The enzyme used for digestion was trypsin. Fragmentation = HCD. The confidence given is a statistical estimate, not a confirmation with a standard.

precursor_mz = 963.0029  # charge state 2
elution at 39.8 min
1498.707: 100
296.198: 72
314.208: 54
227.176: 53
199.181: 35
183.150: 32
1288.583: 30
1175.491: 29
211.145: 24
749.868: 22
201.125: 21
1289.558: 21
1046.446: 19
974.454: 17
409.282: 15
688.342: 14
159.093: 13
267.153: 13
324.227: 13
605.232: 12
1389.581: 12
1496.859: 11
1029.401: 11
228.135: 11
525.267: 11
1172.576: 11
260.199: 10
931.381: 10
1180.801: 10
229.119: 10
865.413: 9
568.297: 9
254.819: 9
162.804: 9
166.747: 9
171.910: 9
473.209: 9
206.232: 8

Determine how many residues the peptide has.
16 residues long.

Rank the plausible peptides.
ILSLPILEDENYYTNK, probability 0.99

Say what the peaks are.
525.267	y4
688.342	y5
1046.446	y8
1175.491	y9
1288.583	y10
1498.707	y12
749.868	y12++
227.176	b2
314.208	b3
296.198	b3-H2O
409.282	b4-H2O
199.181	a2
183.150	int LP-CO
201.125	int LS
211.145	int LP
324.227	int LPI
568.297	int PILED

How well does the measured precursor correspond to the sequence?
A theoretical m/z of 962.9988 puts the error at +4.3 ppm.